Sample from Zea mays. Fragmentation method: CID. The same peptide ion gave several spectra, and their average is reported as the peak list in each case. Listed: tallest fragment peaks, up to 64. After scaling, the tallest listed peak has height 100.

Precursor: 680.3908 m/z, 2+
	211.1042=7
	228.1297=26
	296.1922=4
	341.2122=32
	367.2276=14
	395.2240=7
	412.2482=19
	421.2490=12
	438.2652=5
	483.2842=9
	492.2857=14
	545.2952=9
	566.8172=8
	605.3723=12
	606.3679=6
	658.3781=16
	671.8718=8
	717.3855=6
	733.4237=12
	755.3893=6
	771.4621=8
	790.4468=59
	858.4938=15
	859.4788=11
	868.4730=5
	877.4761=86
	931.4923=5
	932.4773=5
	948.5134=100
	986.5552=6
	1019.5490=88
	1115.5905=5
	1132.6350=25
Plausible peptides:
1) LNLAASGQLAVFR	99%
Theoretical neutral mass: 1358.7670 Da
Marked peaks:
	211.1042=7 [b2-NH3]
	228.1297=26 [b2]
	296.1922=4 [unknown]
	341.2122=32 [b3]
	367.2276=14 [unknown]
	395.2240=7 [b4-NH3]
	412.2482=19 [b4]
	421.2490=12 [y3]
	438.2652=5 [unknown]
	483.2842=9 [b5]
	492.2857=14 [y4]
	545.2952=9 [unknown]
	566.8172=8 [y11++]
	605.3723=12 [y5]
	606.3679=6 [y5 iso1]
	658.3781=16 [unknown]
	671.8718=8 [prec-NH3++]
	717.3855=6 [unknown]
	733.4237=12 [y6]
	755.3893=6 [b8]
	771.4621=8 [unknown]
	790.4468=59 [y7]
	858.4938=15 [unknown]
	859.4788=11 [unknown]
	868.4730=5 [b9]
	877.4761=86 [y8]
	931.4923=5 [y9-NH3]
	932.4773=5 [unknown]
	948.5134=100 [y9]
	986.5552=6 [unknown]
	1019.5490=88 [y10]
	1115.5905=5 [y11-NH3]
	1132.6350=25 [y11]